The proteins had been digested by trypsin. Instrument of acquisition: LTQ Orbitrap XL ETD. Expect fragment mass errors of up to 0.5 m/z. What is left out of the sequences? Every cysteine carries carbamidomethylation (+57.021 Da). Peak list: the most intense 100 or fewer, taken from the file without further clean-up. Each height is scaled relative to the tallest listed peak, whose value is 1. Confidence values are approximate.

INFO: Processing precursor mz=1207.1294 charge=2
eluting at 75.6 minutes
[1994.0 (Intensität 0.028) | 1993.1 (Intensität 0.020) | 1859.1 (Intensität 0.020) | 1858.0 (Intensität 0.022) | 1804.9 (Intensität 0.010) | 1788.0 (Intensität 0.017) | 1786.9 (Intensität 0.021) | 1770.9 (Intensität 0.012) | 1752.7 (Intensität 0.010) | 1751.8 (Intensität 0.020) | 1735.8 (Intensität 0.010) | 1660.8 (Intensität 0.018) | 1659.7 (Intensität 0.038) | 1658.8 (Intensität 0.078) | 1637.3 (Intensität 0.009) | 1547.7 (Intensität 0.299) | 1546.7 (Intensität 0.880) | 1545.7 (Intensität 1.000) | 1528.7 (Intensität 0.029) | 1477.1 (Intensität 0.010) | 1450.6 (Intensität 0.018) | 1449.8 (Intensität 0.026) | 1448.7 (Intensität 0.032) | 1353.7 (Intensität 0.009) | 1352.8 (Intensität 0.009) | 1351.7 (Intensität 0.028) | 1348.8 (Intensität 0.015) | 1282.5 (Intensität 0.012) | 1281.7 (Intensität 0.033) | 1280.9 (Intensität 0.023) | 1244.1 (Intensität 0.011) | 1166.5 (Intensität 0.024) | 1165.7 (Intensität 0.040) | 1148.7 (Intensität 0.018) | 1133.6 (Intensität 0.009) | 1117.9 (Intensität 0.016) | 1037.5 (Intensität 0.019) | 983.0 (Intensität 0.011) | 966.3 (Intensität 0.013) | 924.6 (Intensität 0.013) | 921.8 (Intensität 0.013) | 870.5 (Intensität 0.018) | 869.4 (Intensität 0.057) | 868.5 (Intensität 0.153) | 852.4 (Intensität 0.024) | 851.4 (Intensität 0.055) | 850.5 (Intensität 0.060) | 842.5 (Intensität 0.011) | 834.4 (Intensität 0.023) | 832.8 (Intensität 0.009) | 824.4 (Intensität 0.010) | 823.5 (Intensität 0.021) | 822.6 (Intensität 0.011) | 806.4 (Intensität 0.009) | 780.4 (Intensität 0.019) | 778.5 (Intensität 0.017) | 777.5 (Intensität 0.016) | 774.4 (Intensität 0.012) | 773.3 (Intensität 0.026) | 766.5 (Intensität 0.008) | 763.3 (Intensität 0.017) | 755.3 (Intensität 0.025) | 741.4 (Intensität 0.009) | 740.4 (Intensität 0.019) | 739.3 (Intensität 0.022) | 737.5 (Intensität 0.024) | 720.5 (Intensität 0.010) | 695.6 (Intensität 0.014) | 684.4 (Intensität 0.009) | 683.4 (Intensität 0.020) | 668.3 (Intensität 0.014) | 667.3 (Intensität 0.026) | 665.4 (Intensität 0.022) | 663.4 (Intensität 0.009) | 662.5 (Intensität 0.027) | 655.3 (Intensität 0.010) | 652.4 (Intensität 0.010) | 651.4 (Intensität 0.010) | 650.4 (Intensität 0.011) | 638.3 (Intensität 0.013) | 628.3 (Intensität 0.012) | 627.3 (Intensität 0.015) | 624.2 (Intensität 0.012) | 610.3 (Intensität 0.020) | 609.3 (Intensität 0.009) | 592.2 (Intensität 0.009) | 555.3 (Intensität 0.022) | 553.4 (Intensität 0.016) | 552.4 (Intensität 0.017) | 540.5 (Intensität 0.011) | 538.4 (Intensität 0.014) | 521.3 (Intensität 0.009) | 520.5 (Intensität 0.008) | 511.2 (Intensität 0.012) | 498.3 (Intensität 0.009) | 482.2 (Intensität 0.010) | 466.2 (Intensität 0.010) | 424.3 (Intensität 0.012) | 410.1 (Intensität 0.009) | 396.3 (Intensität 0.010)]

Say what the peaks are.
662.5 y5, 1165.7 y9, 1280.9 y10, 1351.7 y11, 1448.7 y12, 1545.7 y13, 773.3 y13^2, 1658.8 y14, 1786.9 y15, 1858.0 y16, 755.3 b8, 868.5 b9, 1993.1 b19, 667.3 y11-H2O^2, 1528.7 y13-NH3, 737.5 b8-H2O, 850.5 b9-H2O, 663.4 y5 isotope, 869.4 b9 isotope, 1352.8 y11 isotope, 1449.8 y12 isotope, 1546.7 y13 isotope, 1659.7 y14 isotope, 1788.0 y15 isotope, 1859.1 y16 isotope, 1994.0 b19 isotope

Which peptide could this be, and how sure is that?
GQEAGLAQIPPADQLFDQIVFR
P(correct): 0.99

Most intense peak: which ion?
m/z 1545.7 is identified as y13, representing the last 13 residues (PPADQLFDQIVFR), charge 1+.

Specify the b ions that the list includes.
b8, b9 and b19.

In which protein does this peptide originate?
Kinesin (TCDM_02002, V5BN65), residues 100 to 121.